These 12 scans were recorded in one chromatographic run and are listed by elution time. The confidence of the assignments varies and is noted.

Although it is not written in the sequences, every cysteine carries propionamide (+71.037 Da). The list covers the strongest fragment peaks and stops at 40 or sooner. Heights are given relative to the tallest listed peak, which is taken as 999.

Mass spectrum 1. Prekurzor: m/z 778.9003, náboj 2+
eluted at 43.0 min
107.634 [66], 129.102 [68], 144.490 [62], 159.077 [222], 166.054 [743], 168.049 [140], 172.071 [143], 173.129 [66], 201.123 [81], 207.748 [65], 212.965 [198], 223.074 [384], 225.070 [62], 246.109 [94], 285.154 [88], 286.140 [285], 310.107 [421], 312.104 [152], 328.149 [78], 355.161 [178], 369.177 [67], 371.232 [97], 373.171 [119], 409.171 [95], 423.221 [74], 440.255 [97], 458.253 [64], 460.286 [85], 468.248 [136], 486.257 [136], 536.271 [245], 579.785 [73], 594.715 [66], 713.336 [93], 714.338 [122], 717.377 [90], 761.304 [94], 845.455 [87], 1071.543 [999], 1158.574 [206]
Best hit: IGDLSPEQQEALTR (confidence 90%)
Modifications: none
Error: +1.2 ppm
Explained intensity: 41%
Cleavages seen: 6 of 13
Peak labels: 1071.54 = y9 | 286.14 = b3 | 536.27 = y9 2+ | 1158.57 = y10 | 355.16 = PEQ internal | 486.26 = b5 | 468.25 = b5-H2O | 373.17 = GDLS internal | 717.38 = y6 | 845.46 = y7 | 460.29 = y4 | 423.22 = y7 2+ | 579.79 = y10 2+

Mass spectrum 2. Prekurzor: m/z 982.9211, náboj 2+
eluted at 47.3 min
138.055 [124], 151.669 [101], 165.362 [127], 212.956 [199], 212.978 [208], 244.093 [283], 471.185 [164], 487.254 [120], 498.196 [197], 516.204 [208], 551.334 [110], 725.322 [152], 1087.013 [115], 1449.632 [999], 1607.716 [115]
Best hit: NENGTPEDEENFEEAIK (confidence 60%)
Peak labels: 1449.63 = y12 | 244.09 = b2 | 516.20 = b5 | 498.20 = b5-H2O | 725.32 = y12 2+ | 1607.72 = y14

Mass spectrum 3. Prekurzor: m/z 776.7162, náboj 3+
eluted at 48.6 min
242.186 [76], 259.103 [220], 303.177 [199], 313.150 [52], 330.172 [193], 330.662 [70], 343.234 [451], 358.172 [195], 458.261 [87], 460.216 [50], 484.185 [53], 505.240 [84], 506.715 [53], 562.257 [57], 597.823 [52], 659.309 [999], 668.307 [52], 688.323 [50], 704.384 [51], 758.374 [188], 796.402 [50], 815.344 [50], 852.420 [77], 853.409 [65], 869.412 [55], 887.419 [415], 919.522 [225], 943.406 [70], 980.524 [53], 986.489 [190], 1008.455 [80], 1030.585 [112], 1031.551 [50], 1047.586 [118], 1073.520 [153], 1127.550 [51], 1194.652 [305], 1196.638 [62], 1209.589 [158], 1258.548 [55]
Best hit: ALKPPCDLAM[Oxidation]QSVEVPGSDGAR (confidence 99%)
Modifications: oxidation on M10
Error: +0.8 ppm
Explained intensity: 49%
Cleavages seen: 12 of 21
Peak labels: 659.31 = y7 | 887.42 = y9 | 303.18 = y3 | 986.49 = y10 | 758.37 = y8 | 1073.52 = y11 | 505.24 = y5 | 1008.46 = y19 2+ | 242.19 = LK internal | 562.26 = y6 | 869.41 = y9-H2O | 980.52 = b9 | 484.19 = PPCD internal | 668.31 = PPCDLA internal | 1127.55 = b10 | 796.40 = b7
Further peaks fit a co-eluting peptide: GSNVFQGYLKDPVK, 2+, precursor 776.41. Ions: 259.10 = b3 | 343.23 = y3 | 358.17 = b4 | 458.26 = y4 | 919.52 = y8 | 1047.59 = y9 | 1194.65 = y10 | 1209.59 = b11

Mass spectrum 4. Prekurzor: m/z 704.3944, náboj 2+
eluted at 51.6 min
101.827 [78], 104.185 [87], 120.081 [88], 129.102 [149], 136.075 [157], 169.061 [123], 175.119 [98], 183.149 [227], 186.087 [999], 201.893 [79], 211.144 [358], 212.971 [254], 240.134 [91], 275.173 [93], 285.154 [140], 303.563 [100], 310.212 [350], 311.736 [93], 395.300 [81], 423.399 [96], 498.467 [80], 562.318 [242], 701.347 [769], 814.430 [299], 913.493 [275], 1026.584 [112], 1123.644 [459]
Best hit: ANVPLVIPAEEQK (confidence 99%)
Modifications: none
Error: -1.9 ppm
Explained intensity: 77%
Cleavages seen: 7 of 12
Peak labels: 186.09 = b2 | 701.35 = y6 | 1123.64 = y10 | 211.14 = PL internal | 310.21 = VPL internal | 814.43 = y7 | 913.49 = y8 | 562.32 = y10 2+ | 183.15 = PL-CO internal | 129.10 = y1-H2O | 285.15 = b3 | 169.06 = b2-NH3 | 1026.58 = y9 | 275.17 = y2

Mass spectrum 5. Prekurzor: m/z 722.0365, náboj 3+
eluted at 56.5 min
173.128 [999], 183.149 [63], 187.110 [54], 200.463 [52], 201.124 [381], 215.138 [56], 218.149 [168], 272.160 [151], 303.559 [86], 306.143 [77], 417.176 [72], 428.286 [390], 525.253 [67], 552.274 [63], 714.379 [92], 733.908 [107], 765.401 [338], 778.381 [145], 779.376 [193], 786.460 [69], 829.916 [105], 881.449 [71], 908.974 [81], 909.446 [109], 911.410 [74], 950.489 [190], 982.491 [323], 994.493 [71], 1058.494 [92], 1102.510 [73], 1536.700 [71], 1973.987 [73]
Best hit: TVFGTEPDM[Oxidation]IRDGSTIPIAK (confidence 90%)
Modifications: oxidation on M9
Error: -0.2 ppm
Explained intensity: 62%
Cleavages seen: 6 of 19
Peak labels: 173.13 = a2 | 428.29 = y4 | 201.12 = b2 | 765.40 = y14 2+ | 982.49 = y18 2+ | 950.49 = y18-CH4SO 2+ | 218.15 = y2 | 829.92 = y15 2+ | 306.14 = FGT internal | 786.46 = y8 | 215.14 = TI internal

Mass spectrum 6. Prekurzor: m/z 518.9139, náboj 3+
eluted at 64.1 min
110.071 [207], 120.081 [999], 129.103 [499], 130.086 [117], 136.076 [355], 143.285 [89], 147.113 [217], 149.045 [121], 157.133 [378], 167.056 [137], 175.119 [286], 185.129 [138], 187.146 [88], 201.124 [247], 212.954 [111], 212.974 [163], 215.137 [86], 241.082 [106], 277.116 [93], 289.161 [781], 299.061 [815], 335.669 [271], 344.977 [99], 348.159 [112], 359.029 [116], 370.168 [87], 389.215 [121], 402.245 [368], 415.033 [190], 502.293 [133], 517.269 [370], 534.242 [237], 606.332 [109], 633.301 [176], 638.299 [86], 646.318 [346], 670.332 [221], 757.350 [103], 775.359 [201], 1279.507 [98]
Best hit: VTM[Oxidation]WVFEEDIGGR (confidence 99%)
Modifications: oxidation on M3
Error: +0.9 ppm
Explained intensity: 46%
Cleavages seen: 10 of 12
Peak labels: 120.08 = imm F | 289.16 = y3 | 517.27 = y5 | 402.25 = y4 | 646.32 = y6 | 175.12 = y1 | 201.12 = b2 | 534.24 = b4 | 775.36 = y7 | 633.30 = b5 | 348.16 = b3 | 757.35 = y7-H2O | 277.12 = FE internal

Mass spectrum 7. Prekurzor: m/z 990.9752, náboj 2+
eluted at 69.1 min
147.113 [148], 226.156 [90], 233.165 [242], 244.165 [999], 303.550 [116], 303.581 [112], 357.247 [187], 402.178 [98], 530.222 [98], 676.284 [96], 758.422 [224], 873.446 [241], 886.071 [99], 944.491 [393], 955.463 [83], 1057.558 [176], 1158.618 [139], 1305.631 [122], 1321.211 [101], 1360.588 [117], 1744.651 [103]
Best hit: FLDGNEM[Oxidation]TLADCNLLPK (confidence 99%)
Modifications: oxidation on M7
Error: +1.3 ppm
Explained intensity: 82%
Cleavages seen: 9 of 16
Peak labels: 244.17 = y2 | 944.49 = y8 | 233.17 = a2 | 873.45 = y7 | 758.42 = y6 | 357.25 = y3 | 1057.56 = y9 | 147.11 = y1 | 1158.62 = y10 | 1305.63 = y11 | 530.22 = b5-NH3 | 402.18 = CNL internal | 676.28 = b6 | 226.16 = y2-H2O

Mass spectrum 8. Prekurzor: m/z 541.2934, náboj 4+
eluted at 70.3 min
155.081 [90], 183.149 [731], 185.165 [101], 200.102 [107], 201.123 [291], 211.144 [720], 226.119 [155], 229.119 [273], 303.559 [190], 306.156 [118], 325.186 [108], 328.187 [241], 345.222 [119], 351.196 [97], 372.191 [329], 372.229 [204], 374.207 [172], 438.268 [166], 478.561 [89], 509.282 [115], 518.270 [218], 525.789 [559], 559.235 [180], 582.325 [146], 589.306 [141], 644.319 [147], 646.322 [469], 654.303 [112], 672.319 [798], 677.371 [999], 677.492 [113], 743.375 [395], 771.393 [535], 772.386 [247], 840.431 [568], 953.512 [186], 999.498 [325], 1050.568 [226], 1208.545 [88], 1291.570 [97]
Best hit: KEEDGIVLDLPLYPAHPQK (confidence 99%)
Modifications: none
Error: +1.2 ppm
Explained intensity: 69%
Cleavages seen: 9 of 18
Peak labels: 677.37 = y6 | 672.32 = b6 | 183.15 = LP-CO internal | 211.14 = LP internal | 840.43 = y7 | 525.79 = y9 2+ | 771.39 = b7 | 999.50 = b9 | 201.12 = LD-CO internal | 229.12 = LD internal | 328.19 = VLD internal | 1050.57 = y9 | 953.51 = y8 | 559.24 = b5 | 374.21 = PLY internal | 226.12 = PQ internal | 644.32 = a6 | 582.33 = y10 2+ | 306.16 = PAH internal | 509.28 = y4 | 654.30 = b6-H2O

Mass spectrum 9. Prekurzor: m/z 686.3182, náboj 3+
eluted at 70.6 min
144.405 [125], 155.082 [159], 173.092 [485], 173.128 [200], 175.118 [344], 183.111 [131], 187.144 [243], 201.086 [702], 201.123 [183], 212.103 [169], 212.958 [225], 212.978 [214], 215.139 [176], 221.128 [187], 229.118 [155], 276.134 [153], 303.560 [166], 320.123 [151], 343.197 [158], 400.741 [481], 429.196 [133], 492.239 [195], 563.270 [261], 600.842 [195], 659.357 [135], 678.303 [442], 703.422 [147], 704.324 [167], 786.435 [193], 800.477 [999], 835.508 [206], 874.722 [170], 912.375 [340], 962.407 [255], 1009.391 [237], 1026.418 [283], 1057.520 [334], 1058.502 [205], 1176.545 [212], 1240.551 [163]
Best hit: AELDFGAITLNSM[Oxidation]DATSER (confidence 99%)
Modifications: oxidation on M13
Error: -4.4 ppm
Explained intensity: 44%
Cleavages seen: 10 of 18
Peak labels: 201.09 = b2 | 173.09 = a2 | 678.30 = y6 | 175.12 = y1 | 912.38 = y8 | 1026.42 = y9 | 563.27 = y5 | 1009.39 = y9-NH3 | 1176.55 = y11-CH4SO | 492.24 = y4 | 704.32 = b7 | 1240.55 = y11 | 343.20 = GAIT internal | 276.13 = FGA internal | 320.12 = DFG internal | 429.20 = b4

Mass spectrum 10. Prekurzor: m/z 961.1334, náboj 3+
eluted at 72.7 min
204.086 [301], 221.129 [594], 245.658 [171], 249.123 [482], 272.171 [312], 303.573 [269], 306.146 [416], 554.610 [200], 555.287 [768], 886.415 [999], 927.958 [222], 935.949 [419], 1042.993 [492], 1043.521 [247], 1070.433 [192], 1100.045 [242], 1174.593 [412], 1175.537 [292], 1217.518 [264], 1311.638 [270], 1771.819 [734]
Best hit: TFGYNTIDVVPAYEHYANSALPGEPR (confidence 90%)
Modifications: none
Error: +2.3 ppm
Explained intensity: 71%
Cleavages seen: 9 of 25
Peak labels: 886.42 = y16 2+ | 555.29 = y5 | 1771.82 = y16 | 221.13 = a2 | 1042.99 = y19 2+ | 249.12 = b2 | 935.95 = b16 2+ | 306.15 = b3 | 1174.59 = y11 | 272.17 = y2 | 1311.64 = y12

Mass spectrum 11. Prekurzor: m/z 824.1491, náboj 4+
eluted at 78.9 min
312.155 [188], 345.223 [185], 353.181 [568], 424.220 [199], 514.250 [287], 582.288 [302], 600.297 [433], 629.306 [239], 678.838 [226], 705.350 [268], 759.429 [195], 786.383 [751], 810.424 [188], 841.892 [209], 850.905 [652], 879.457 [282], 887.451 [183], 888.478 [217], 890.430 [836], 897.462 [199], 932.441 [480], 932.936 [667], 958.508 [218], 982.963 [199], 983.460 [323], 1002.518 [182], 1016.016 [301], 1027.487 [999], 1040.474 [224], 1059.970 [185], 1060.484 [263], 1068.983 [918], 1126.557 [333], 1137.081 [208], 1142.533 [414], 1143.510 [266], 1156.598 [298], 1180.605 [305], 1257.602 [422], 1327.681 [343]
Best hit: ELQAGTPLSLFGDTYESQVMVHGQGSSEGLR (confidence 99%)
Modifications: none
Error: +0.1 ppm
Explained intensity: 79%
Cleavages seen: 17 of 30
Peak labels: 1027.49 = y10 | 1068.98 = y20 2+ | 890.43 = y9 | 786.38 = y15 2+ | 932.94 = y17 2+ M+1 | 850.91 = y16 2+ | 353.18 = y7 2+ | 932.44 = y17 2+ | 600.30 = b6 | 1257.60 = y12 | 1142.53 = y21 2+ | 1126.56 = y11 | 983.46 = y18 2+ M+1 | 582.29 = b6-H2O | 514.25 = y10 2+ | 879.46 = b9-H2O | 705.35 = y7 | 1060.48 = y20-NH3 2+ | 629.31 = y12 2+ | 678.84 = y13 2+ | 1040.47 = y19 2+ | 841.89 = y16-H2O 2+ | 897.46 = b9 | 424.22 = b4-H2O | 982.96 = y18 2+ | 810.42 = b8 | 1059.97 = y20-H2O 2+ | 345.22 = y3

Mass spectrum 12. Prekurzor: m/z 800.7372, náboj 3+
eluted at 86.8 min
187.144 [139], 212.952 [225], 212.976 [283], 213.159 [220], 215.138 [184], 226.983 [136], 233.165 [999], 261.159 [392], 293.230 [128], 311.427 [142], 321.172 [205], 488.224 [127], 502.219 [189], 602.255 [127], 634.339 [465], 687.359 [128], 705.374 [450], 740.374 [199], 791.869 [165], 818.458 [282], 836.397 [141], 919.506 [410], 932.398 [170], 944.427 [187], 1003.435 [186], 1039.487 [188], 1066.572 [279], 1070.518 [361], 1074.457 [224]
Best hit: LFPDKESM[Oxidation]LDAAFTLAAEISSK (confidence 90%)
Modifications: oxidation on M8
Error: -1.4 ppm
Explained intensity: 61%
Cleavages seen: 7 of 21
Peak labels: 233.17 = a2 | 634.34 = y6 | 705.37 = y7 | 919.51 = y9 | 261.16 = b2 | 1070.52 = y20 2+ | 818.46 = y8 | 1066.57 = y10 | 321.17 = y3 | 215.14 = TL internal | 791.87 = b14 2+ | 187.14 = TL-CO internal | 687.36 = y7-H2O

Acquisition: Material from Bos taurus was analysed. The sample: strain: German Holstein; material: kidney cortex and medulla; medium: total mixed ration, 15% crude protein. The sample was digested using trypsin. The experiment used Q Exactive HF as its mass spectrometer.